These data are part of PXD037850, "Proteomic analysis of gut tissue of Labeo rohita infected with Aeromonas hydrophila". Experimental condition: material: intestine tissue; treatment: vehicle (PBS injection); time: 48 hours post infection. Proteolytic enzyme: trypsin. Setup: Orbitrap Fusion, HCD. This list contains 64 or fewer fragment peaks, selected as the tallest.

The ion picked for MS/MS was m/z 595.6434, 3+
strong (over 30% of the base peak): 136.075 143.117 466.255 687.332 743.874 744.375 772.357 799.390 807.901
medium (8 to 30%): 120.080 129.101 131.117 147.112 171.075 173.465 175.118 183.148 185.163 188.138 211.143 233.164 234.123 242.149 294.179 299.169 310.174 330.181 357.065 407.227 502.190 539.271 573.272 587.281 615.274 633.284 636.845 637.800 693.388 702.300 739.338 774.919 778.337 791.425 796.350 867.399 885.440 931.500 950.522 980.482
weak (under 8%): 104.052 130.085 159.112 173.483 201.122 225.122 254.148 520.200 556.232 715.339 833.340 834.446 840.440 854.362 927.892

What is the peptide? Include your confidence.
[Carbamidomethyl]-IQLVEEELDRAQER
Confidence in the match: 0.85
Next best: n/a

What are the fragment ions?
143.117 (a1), 175.118 (y1), 299.169 (b2), 330.181 (y5 2+), 573.272 (y9 2+), 637.800 (y10 2+), 687.332 (y11 2+), 743.874 (y12 2+), 744.375 (y12 2+ isotope), 799.390 (y13-NH3 2+), 807.901 (y13 2+)

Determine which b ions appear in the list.
b2.

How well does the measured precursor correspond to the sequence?
Calculated m/z 595.6428 implies an error of +1.1 ppm.

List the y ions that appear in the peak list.
y1, y5, y9, y10, y11, y12 and y13.

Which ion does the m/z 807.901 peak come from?
The ion observed at m/z 807.901 is y13 2+. It represents the last 13 residues (QLVEEELDRAQER), charge 2+.